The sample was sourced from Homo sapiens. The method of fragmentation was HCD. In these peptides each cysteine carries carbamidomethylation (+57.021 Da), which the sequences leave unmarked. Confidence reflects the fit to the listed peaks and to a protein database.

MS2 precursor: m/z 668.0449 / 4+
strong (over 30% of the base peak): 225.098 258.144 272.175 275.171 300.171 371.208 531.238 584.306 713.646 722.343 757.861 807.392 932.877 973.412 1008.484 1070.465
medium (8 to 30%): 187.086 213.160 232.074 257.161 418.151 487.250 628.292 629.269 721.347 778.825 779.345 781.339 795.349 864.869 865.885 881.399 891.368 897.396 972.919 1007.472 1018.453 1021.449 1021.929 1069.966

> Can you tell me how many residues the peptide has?
Residues: 22.

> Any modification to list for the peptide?
No, none to report.

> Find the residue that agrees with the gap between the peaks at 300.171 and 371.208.
Observed difference: 71.037. Matching residue: alanine (A). Residue mass: 71.037.

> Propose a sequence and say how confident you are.
IWACPPSEGDDYIFHCHPPDQK (very high)

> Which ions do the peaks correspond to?
187.086 y3-NH3++
232.074 internal-AC
257.161 y2-H2O
258.144 y2-NH3
272.175 a2
275.171 y2
300.171 b2
371.208 b3
487.250 y4
531.238 b4
584.306 y5
628.292 b5
713.646 y18+++
864.869 y14++
881.399 y7
972.919 y16++
1018.453 y8
1021.449 y17++
1069.966 y18++
1070.465 y18++ 13C

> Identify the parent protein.
Histone acetyltransferase p300 (EP300, Q09472), residues 1435 to 1456 (not unique: other genes encoding it, 1).